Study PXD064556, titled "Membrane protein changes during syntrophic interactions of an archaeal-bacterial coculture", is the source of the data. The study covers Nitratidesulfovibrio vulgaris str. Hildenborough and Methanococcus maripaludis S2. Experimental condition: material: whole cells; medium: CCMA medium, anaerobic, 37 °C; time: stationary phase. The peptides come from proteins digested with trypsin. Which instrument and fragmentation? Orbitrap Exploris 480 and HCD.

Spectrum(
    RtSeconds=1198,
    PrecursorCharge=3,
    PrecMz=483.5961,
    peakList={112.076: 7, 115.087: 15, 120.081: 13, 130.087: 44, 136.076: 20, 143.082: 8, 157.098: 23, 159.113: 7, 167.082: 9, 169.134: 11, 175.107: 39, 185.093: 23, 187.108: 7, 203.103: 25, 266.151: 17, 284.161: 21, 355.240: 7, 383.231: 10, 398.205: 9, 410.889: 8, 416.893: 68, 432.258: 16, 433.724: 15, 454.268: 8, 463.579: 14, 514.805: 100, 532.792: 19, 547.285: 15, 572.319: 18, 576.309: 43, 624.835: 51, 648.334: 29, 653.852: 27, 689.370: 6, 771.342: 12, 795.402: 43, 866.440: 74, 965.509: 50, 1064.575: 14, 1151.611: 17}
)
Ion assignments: 514.805: y9++, 572.319: y10++ +D, 653.852: y11++ +Y, 689.370: y12++ +A, 143.082: b2 +AA, 115.087: a2, 136.076: Imm-Y
Possible sequences:
- AAYDPVYGARPLR - high, 90%
Modified residues: none | Error: +6.4 ppm | Bonds covered: 4 of 12 | Protein: Chaperone protein ClpB (clpB, Q72AW6) | Residues: 813-825
Probable second peptide in the scan: TTPSVVAFTDKER/3 at m/z 484.26, with 203.103: b2, 432.258: y3, 547.285: y4, 648.334: y5, 795.402: y6, 866.440: y7, 965.509: y8, 1064.575: y9, 1151.611: y10